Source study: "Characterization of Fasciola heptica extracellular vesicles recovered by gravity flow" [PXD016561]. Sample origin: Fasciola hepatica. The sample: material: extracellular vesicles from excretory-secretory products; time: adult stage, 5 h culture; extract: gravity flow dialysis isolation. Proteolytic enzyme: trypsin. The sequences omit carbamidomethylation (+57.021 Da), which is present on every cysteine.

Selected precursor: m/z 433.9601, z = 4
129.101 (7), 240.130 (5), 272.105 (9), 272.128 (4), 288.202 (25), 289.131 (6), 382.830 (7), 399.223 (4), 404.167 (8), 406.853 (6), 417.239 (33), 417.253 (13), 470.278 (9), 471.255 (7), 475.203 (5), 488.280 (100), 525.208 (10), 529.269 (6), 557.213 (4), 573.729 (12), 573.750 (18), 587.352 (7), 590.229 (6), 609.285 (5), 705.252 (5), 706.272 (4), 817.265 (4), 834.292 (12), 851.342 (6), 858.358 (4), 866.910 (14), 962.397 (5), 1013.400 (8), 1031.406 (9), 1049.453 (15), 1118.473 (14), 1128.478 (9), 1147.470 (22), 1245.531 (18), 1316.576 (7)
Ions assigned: b2-NH3 at 272.105, y2 at 288.202, b2 at 289.131, b10^3 at 382.830, b3 at 404.167, y3 at 417.239, y4-H2O at 470.278, y4-NH3 at 471.255, b4 at 475.203, y4 at 488.280, b9^2 at 525.208, b10^2 at 573.750, y5 at 587.352, b5 at 590.229, b6 at 705.252, b7-NH3 at 817.265, b7 at 834.292, prec^2 at 866.910, b8 at 962.397, b9-H2O at 1031.406, b10-H2O at 1128.478, b11 at 1245.531, b12 at 1316.576
Candidate: CKDADDEKSPVAELR - 99%
Modified residues: only the fixed ones; Formula: C70H117N21O28S; Precursor mass error: +0.9 ppm; Intensity explained: 71%; Bond coverage: 12 of 14; Residues whose order the peaks leave open: C1-K2, L14-R15